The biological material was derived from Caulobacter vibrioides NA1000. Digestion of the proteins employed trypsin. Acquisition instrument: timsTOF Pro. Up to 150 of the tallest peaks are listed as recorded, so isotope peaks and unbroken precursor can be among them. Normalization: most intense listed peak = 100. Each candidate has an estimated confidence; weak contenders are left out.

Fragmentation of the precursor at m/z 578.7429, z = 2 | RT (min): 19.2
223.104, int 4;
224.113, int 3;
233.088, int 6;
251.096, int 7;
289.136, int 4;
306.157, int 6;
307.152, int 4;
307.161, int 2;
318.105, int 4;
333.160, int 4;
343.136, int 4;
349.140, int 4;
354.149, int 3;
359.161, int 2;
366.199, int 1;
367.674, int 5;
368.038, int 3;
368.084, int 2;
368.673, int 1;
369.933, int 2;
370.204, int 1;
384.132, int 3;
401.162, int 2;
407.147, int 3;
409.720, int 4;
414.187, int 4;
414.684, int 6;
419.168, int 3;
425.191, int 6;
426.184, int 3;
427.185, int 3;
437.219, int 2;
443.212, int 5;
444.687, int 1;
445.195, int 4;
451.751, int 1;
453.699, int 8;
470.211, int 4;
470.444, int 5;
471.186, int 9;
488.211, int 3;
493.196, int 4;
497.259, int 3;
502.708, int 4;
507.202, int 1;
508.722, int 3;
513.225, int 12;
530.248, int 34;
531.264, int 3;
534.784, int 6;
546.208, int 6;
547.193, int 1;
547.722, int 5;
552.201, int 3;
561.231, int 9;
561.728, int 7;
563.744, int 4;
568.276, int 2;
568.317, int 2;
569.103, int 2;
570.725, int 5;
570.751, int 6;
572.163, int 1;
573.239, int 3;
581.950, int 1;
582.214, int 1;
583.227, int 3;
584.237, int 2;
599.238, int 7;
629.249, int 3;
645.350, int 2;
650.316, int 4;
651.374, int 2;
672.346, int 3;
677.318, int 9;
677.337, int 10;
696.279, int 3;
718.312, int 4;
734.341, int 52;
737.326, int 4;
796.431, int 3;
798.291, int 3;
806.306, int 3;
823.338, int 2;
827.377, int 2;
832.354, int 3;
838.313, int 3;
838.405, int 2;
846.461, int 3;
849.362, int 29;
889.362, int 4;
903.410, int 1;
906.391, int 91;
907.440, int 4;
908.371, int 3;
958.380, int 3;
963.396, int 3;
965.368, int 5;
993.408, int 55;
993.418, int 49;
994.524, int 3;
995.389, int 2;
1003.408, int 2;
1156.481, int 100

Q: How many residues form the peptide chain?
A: 10 residues long.

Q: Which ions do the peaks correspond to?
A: y2+ +MR (306.157), y3+ +H (443.212), y4+ +S (530.248), y5+ +F (677.318), y6+ +G (734.341), y6++ (367.674), y7+ +D (849.362), y7++ (425.191), y8+ +G (906.391), y8++ (453.699), y9+ +S (993.418), y2-NH3+ (289.136), y3-NH3+ (426.184), y4-NH3+ (513.225), y6-NH3++ (359.161), y7-NH3+ (832.354), y8-NH3+ (889.362), y8-H2O++ (444.687), y9-H2O++ (488.211), b2-H2O+ (233.088), a2+ (223.104), parent+ (1156.481), y2+ M+1 (307.161)

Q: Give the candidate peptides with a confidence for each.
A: YSGDGFSHMR, almost certain, 99%

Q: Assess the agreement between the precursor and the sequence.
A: The computed m/z is 578.7456; the error is therefore -4.7 ppm.

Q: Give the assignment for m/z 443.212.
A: Assignment for m/z 443.212: y3+, i.e. the last 3 residues (HMR), charge 1+.

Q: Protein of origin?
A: Ubiquinol oxidase subunit 2 (qoxA, A0A0H3C994), residues 222 to 231.

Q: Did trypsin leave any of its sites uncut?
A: None present.